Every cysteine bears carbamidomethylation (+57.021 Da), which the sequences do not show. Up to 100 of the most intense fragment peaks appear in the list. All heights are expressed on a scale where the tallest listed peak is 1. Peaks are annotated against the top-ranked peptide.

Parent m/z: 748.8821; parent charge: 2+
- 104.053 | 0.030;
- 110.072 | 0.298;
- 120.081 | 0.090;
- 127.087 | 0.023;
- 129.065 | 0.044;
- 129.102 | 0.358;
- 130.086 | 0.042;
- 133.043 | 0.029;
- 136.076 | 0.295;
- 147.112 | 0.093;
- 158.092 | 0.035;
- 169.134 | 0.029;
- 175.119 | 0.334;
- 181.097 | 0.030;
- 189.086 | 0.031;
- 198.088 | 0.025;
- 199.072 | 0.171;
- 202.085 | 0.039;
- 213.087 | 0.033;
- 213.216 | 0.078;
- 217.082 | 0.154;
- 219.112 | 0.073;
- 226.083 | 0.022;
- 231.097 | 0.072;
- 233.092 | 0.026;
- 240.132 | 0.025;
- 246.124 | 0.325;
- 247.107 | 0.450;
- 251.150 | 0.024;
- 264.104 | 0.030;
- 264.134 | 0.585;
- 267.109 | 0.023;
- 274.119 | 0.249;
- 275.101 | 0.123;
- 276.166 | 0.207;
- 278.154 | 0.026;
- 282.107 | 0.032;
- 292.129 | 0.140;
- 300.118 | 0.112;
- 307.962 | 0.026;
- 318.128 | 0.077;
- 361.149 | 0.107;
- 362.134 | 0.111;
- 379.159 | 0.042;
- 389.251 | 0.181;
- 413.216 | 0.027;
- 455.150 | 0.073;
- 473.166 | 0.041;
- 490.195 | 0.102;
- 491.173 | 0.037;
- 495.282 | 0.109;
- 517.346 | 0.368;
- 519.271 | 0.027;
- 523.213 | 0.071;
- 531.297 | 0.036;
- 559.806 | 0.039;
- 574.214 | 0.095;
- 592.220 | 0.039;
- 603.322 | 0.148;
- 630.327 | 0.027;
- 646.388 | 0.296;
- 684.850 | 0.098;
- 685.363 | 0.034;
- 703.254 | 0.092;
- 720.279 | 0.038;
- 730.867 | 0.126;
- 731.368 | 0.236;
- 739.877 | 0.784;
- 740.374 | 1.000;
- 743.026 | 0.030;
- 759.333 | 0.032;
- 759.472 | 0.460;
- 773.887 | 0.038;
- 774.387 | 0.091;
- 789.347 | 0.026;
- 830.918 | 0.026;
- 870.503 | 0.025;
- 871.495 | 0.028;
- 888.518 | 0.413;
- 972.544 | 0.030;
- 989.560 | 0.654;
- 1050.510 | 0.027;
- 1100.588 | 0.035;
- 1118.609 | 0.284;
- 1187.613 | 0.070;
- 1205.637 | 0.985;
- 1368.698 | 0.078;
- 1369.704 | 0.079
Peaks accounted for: y(1) = 175.119, y(2) = 276.166, y(3) = 389.251, y(4) = 517.346, y(5) = 646.388, y(6) = 759.472, y(7) = 888.518, y(8) = 989.560, y(8)^2 = 495.282, y(9) = 1118.609, y(9)^2 = 559.806, y(10) = 1205.637, y(10)^2 = 603.322, y(11) = 1368.698, y(11)^2 = 684.850, b(2) = 292.129, b(3) = 379.159, y(1)-17 = 158.092, y(7)-18 = 870.503, y(7)-17 = 871.495, y(8)-17 = 972.544, y(9)-18 = 1100.588, y(10)-18 = 1187.613, b(2)-18 = 274.119, b(2)-17 = 275.101, b(3)-18 = 361.149, b(3)-17 = 362.134, b(4)-18 = 490.195, b(4)-17 = 491.173, b(5)-17 = 592.220, b(6)-18 = 720.279, a(2) = 264.134, prec-18^2 = 739.877, prec-17^2 = 740.374, internal SE-28 = 189.086, internal SE-18 = 199.072, internal ET-18 = 213.087, internal SE = 217.082, internal ET = 231.097, internal SET-18 = 300.118, internal SET = 318.128, imm(Y) = 136.076, y(11) 13C = 1369.704
Match: QYSETELEKITR
Match probability: 0.99
PTMs: none
Elemental formula: C64H105N17O24
Mass error: -1.5 ppm
Explained intensity: 73%
Backbone bonds with an ion: 11 of 11
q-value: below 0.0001

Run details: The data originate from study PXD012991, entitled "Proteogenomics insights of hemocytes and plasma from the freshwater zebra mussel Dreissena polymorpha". This one is from Dreissena polymorpha. Digestion: trypsin. The instrument in this experiment was Q Exactive.